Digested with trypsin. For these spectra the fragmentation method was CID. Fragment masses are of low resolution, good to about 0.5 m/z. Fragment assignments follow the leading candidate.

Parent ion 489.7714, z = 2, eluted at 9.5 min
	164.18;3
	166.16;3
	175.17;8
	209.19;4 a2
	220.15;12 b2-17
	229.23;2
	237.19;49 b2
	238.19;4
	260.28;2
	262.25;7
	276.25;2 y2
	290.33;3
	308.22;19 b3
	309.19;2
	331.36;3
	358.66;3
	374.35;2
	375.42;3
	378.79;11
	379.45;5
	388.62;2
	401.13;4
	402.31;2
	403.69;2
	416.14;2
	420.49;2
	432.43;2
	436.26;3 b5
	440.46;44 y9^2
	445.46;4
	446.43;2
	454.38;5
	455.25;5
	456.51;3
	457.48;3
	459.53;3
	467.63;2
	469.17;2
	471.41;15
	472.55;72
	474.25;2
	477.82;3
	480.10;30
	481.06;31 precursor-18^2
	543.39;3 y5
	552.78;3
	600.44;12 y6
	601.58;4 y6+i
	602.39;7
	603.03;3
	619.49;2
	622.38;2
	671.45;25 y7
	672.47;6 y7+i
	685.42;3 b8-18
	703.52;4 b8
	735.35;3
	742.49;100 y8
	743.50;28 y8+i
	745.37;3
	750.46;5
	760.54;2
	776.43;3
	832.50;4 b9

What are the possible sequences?
VHAAGPGLEK
Confidence: 99%